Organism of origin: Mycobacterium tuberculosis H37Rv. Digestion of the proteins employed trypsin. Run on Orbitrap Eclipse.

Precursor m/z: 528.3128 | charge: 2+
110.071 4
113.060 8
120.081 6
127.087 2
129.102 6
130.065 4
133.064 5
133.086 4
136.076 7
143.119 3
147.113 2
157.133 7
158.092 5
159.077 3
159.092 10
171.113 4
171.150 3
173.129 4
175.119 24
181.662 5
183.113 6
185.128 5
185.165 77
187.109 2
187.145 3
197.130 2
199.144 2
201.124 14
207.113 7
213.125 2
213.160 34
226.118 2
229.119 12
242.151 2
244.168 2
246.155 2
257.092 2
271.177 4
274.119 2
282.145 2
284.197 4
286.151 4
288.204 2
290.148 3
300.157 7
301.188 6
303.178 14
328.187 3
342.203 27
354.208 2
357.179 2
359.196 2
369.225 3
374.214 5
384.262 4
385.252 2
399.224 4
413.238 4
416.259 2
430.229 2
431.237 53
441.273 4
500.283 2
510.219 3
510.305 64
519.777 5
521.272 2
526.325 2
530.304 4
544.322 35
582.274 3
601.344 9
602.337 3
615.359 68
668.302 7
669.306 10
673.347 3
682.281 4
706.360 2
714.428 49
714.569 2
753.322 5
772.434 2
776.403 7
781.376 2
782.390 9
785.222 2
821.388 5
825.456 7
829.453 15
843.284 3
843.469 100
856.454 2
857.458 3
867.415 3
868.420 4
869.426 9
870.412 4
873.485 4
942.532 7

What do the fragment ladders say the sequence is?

Precursor m/z 528.3128, charge 2+, neutral mass 1054.611 Da.

y ladder, starting at 19.018 for water plus a proton, read from the C-terminus:
y1 175.119: +156.101 = R
y2 246.155: +71.036 = A
y3 303.178: +57.023 = G
y4 374.214: +71.036 = A
y5 431.237: +57.023 = G
y6 544.322: +113.085 = L/I
y7 615.359: +71.037 = A
y8 714.428: +99.069 = V
y9 843.469: +129.041 = E
y10 942.532: +99.063 = V
Spacing between the final y ion and MH+: 113.09 = L/I

b ladder from the N-terminus, baseline proton = 1.007:
b2 213.160: +212.153 = possibly L/I + V (order not shown)
b3 342.203: +129.043 = E
b4 441.273: +99.070 = V

The spectrum is assigned to LVEVALGAGAR, calculated mass 1054.613 Da. The steps do not tell L from I, so the letters chosen there are not shown by the ladders.

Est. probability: 99%
What each peak is: y1 at 175.119, y2 at 246.155, y3 at 303.178, y4 at 374.214, y5 at 431.237, y6 at 544.322, y7 at 615.359, y8 at 714.428, y9 at 843.469, y10 at 942.532, b2 at 213.160, b3 at 342.203, b4 at 441.273, y1-NH3 at 158.092, y3-NH3 at 286.151, y9-H2O at 825.456, y9-H2O²⁺ at 413.238, a2 at 185.165, int(VA-CO) at 143.119, int(AL-CO) at 157.133, int(VA) at 171.113, int(AL) at 185.128, int(VE-CO) at 201.124, int(VE) at 229.119, int(ALG) at 242.151, int(EVA-H2O) at 282.145, int(VAL) at 284.197, int(EVA) at 300.157, int(VEV) at 328.187, int(VEVA) at 399.224